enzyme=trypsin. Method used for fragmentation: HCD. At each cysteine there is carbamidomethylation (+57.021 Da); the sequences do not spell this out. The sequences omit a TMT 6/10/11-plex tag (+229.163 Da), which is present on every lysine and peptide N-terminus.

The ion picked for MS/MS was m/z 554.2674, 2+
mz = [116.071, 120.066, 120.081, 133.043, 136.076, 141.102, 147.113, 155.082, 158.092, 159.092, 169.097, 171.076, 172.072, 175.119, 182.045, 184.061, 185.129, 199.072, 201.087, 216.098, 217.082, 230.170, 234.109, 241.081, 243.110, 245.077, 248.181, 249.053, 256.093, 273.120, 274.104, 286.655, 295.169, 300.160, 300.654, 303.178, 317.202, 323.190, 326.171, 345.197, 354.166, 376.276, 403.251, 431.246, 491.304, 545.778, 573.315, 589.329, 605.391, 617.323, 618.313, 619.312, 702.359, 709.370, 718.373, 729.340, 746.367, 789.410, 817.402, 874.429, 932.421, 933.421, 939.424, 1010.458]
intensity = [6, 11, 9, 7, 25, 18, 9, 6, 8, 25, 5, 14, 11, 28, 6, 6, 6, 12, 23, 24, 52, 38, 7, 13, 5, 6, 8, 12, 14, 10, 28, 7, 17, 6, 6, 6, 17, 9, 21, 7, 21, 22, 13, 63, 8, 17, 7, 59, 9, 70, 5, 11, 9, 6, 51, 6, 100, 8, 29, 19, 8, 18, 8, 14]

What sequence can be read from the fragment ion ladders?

The precursor appears at m/z 554.2674 with charge 2+; its neutral mass is 1106.520 Da.

We read the b series from the N-terminus, starting from a proton (1.007):
b1 317.202: +316.195 = S with the terminal +229.16
b2 431.246: +114.044 = N
b3 617.323: +186.077 = W
b4 746.367: +129.044 = E
b5 817.402: +71.035 = A
b6 874.429: +57.027 = G
From the last b ion up to MH+ less water: 215.09 = maybe N + T, or Q + S; order not shown

Sequence with mass gaps: SNWEAG{215.09}.

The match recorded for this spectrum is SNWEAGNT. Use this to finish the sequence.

215.09: NT, 215.091 by calculation
Peptide mass: 1106.520 Da (calculated).

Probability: 99%
Peak annotations: 120.07 (y1); 159.09 (immonium W); 172.07 (internal-GN); 201.09 (internal-EA); 216.10 (y2-18); 217.08 (y2-17); 230.17 (whole tag); 234.11 (y2); 243.11 (internal-AGN); 273.12 (y3-18); 274.10 (y3-17); 317.20 (b1); 403.25 (a2); 431.25 (b2); 589.33 (a3); 617.32 (b3); 718.37 (a4); 729.34 (b4-17); 746.37 (b4); 789.41 (a5); 817.40 (b5); 874.43 (b6)